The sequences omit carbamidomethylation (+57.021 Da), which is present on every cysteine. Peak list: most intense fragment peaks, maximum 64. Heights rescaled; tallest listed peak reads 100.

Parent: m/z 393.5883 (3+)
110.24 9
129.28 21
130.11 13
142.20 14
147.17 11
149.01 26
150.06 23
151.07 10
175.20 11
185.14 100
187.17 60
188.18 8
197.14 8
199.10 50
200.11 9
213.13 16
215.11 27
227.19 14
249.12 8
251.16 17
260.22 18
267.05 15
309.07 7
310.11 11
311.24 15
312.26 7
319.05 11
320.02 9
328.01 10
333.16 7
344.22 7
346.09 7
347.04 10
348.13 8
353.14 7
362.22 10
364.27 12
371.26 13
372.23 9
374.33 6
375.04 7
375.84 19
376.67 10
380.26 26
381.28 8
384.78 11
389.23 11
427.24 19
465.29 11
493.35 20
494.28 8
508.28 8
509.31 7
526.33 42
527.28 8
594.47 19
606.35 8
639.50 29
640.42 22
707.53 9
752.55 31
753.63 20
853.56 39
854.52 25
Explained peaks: 110.24 = H immonium; 147.17 = y1; 185.14 = a2; 213.13 = b2; 260.22 = y2; 371.26 = y3-H2O; 389.23 = y3; 427.24 = b4 or y7^2; 526.33 = y4; 527.28 = y4 13C; 639.50 = y5; 752.55 = y6; 853.56 = y7; 854.52 = y7 13C
Candidates:
1. VLITLLHELK [99%]
Molecular formula: C56H99N13O14; Calculated mass: 1177.7434 Da; Matched intensity: 34%; Bonds covered: 8 of 9; Order taken from the database: V1-L2

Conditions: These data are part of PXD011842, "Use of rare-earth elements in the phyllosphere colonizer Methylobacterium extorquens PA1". The sample material stems from Methylorubrum extorquens PA1. The proteins underwent trypsin digestion. Instrument: Orbitrap Fusion (fragmentation by HCD). Low-resolution MS/MS; allow 0.5 m/z on fragment masses.